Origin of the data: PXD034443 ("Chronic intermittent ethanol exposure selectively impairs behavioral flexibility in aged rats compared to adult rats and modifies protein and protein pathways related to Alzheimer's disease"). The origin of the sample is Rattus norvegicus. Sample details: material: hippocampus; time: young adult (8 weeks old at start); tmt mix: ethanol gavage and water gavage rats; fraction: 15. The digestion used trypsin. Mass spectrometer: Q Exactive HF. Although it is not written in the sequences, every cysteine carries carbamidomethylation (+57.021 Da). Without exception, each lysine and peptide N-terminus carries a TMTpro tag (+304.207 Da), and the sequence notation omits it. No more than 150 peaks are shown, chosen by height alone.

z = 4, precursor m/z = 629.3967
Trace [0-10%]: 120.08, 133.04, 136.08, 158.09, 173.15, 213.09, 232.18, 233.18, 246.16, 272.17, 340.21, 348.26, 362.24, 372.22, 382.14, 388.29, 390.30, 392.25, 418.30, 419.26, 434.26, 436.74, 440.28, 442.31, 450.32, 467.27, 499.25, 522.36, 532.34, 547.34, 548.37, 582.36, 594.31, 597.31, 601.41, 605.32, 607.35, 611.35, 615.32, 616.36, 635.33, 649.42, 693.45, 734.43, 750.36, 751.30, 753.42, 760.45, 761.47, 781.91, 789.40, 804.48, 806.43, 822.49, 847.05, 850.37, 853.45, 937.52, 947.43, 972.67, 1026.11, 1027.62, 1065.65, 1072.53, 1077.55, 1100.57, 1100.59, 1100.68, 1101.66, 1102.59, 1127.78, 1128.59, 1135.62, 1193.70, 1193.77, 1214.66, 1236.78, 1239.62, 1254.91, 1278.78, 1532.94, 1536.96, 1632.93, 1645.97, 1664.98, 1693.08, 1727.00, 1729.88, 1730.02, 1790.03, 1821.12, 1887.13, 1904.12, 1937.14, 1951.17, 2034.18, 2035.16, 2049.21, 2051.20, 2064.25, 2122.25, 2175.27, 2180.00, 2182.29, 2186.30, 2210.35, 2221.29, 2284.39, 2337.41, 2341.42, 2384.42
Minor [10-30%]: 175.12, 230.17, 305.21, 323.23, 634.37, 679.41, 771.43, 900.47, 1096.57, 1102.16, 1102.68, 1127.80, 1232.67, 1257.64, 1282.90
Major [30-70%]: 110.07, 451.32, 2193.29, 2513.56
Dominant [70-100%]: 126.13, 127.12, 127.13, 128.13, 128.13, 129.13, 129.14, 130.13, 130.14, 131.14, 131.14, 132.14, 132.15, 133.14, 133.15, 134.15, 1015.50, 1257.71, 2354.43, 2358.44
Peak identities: 451.32 = y1, 693.45 = y3, 822.49 = y4, 937.52 = y5, 1135.62 = y7, 1232.67 = y8, 1664.98 = y9, 418.30 = b1, 1282.90 = b3, 1693.08 = b7, 847.05 = b7++, 1951.17 = b9, 2064.25 = b10, 804.48 = y4-H2O, 1214.66 = y8-H2O, 390.30 = a1, 1254.91 = a3, 305.21 = cleaved tag, 126.13 = reporter, 127.12 = reporter, 127.13 = reporter, 128.13 = reporter, 128.13 = reporter, 129.13 = reporter, 129.14 = reporter, 130.13 = reporter, 130.14 = reporter, 131.14 = reporter, 131.14 = reporter, 132.14 = reporter, 132.15 = reporter, 133.14 = reporter, 133.15 = reporter, 134.15 = reporter
Call: LKKPPTDEELK
How sure: highly likely, 90%
Alternative assignments: none found
Monoisotopic mass: 2513.5575 Da | Mass error: +0.1 ppm | Explained intensity: 58% | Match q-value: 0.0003 | Observed mass: 2513.558 Da